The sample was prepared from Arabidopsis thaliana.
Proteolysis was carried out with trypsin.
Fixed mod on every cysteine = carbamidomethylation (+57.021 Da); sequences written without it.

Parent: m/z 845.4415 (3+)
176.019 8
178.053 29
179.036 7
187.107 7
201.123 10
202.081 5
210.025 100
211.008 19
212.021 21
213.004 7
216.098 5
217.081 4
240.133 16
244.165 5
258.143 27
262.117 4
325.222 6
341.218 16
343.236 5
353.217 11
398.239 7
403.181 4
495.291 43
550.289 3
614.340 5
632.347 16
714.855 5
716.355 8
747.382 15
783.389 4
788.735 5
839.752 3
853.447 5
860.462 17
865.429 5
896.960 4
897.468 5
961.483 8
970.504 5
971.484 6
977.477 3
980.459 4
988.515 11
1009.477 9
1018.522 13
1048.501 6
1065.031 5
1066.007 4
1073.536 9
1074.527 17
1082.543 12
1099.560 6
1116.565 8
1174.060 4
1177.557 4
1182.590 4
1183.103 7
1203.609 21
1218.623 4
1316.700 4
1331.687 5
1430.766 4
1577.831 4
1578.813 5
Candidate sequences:
1. GLSIQNESKFNLSQQIDHPGPPK | very high, 99%
Chemical formula: C111H176N32O36 | Precursor mass error: +4.0 ppm | Matched intensity: 52% | Backbone bonds with an ion: 20 of 22 | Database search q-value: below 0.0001 | Observed mass: 2533.303 Da
Marked peaks:
m/z 201.123: internal LS
m/z 216.098: internal SQ
m/z 217.081: internal ES
m/z 240.133: b3-H2O+
m/z 244.165: y2+
m/z 258.143: b3+
m/z 262.117: internal FN
m/z 341.218: y3+
m/z 353.217: b4-H2O+
m/z 398.239: y4+
m/z 495.291: y5+
m/z 550.289: y10-NH3++
m/z 632.347: y6+
m/z 747.382: y7+
m/z 788.735: y21+++
m/z 839.752: prec-NH3+++
m/z 853.447: y15++
m/z 860.462: y8+
m/z 896.960: y16++
m/z 897.468: y16++ 13C
m/z 961.483: y17++
m/z 970.504: y9-H2O+
m/z 971.484: y9-NH3+
m/z 988.515: y9+
m/z 1018.522: y18++
m/z 1073.536: y19-H2O++
m/z 1082.543: y19++
m/z 1099.560: y10-NH3+
m/z 1116.565: y10+
m/z 1182.590: y21++
m/z 1203.609: y11+
m/z 1218.623: b11+
m/z 1316.700: y12+
m/z 1331.687: b12+
m/z 1430.766: y13+
m/z 1577.831: y14+